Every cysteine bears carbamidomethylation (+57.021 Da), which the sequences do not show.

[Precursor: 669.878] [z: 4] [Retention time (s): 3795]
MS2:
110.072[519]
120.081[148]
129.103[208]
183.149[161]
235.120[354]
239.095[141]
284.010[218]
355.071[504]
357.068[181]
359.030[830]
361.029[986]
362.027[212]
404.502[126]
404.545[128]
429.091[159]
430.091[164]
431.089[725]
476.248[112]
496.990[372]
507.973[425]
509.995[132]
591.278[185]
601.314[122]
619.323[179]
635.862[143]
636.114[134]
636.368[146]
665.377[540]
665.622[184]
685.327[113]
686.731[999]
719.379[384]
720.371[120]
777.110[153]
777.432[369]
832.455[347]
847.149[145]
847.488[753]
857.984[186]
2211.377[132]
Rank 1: HPIVGDVRGVGLFIGVDLIKDEATR
P(correct): 0.90
Calculated monoisotopic mass: 2675.4759 Da
Backbone bonds with an ion: 10 of 24
Taxon: Homo sapiens
Residues the ladder does not order: V4-D6, V7-F13, I14-L18, A23-R25
Peak identities:
110.07: imm. H
120.08: imm. F
235.12: b2
476.25: y4
591.28: y5
601.31: b6-H2O
619.32: b6
665.38: y12²⁺
665.62: precursor-NH3⁴⁺
686.73: y19³⁺
719.38: y6
777.11: y22³⁺
777.43: b22³⁺
832.46: y7
847.15: y24³⁺

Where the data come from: Organism: Homo sapiens. Enzyme: trypsin. Fragmentation: HCD.